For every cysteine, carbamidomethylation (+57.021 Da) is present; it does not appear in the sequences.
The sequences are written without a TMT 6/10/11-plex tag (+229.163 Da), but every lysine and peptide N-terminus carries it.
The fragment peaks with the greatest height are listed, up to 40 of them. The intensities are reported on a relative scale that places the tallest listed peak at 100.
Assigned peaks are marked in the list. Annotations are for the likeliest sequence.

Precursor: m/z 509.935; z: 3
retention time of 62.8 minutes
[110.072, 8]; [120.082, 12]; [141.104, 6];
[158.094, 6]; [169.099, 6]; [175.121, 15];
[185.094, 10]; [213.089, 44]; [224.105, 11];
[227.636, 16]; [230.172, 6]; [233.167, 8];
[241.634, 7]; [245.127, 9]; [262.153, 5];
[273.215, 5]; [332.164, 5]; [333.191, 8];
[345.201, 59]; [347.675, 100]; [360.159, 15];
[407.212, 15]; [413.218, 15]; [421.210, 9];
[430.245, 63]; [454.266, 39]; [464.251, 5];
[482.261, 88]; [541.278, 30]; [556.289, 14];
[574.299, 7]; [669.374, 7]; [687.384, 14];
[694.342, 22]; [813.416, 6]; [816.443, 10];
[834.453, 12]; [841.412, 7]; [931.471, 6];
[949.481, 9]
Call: no peptide assigned
Observed mass: 1526.783 Da

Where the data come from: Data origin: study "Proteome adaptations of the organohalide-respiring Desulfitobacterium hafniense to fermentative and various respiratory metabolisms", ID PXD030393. The sample is from Desulfitobacterium hafniense DCB-2. Sample details: strain: DCB-2; material: cells; extract: OFF-Gel peptide fraction; fraction: 04. The peptides come from proteins digested with trypsin. Which instrument and fragmentation? Orbitrap Fusion Lumos and HCD.